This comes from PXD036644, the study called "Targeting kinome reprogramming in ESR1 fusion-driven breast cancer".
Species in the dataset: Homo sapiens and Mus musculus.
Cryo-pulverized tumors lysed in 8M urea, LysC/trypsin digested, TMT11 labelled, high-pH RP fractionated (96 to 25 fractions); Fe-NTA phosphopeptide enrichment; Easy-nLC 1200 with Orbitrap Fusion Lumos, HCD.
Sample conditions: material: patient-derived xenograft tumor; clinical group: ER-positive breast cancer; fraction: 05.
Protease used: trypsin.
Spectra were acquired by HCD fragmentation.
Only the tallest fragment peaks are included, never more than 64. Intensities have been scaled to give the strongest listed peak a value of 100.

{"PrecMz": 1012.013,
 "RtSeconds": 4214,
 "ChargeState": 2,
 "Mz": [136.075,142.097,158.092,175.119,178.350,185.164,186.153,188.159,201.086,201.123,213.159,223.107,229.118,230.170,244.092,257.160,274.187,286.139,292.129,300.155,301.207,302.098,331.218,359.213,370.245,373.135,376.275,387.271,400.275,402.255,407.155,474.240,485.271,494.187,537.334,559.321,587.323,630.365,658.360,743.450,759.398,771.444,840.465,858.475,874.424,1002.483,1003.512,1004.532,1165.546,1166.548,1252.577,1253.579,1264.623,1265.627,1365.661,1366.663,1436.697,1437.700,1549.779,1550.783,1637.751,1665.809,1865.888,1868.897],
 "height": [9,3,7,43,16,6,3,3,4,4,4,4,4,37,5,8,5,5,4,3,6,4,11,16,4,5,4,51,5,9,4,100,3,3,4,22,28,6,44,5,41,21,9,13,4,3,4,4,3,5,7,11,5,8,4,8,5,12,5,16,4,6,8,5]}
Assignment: (tmt)-EDIALSYQDAEGDLVR
P(correct): 99%
Close rivals: none
Modified residues: a TMT 6/10/11-plex tag on the N-terminus; Chemical formula: C84[13C]4H140N21[15N]O32; Cleavages seen: 13 of 15; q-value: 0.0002; Organism: Mus musculus; Observed mass: 2022.011 Da; Residues the ladder does not order: A10-E11, G12-D13
Assigned peaks:
Y immonium 136.075
y1-NH3 158.092
y1 175.119
internal LV-CO 185.164
internal AE 201.086
internal LS 201.123
internal LV 213.159
internal DI 229.118
whole tag 230.170
internal QD 244.092
y2-NH3 257.160
y2 274.187
internal GDL 286.139
internal YQ 292.129
internal DIA 300.155
internal EGD 302.098
a1 331.218
b1 359.213
y3-NH3 370.245
internal DAEG 373.135
y3 387.271
internal YQD 407.155
b2 474.240
y4-NH3 485.271
internal SYQD 494.187
y5 559.321
b3 587.323
a4 630.365
b4 658.360
a5 743.450
y7 759.398
b5 771.444
b6-H2O 840.465
b6 858.475
y8 874.424
y9 1002.483
y10 1165.546
y11 1252.577
b9 1264.623
y12 1365.661
y13 1436.697
y14 1549.779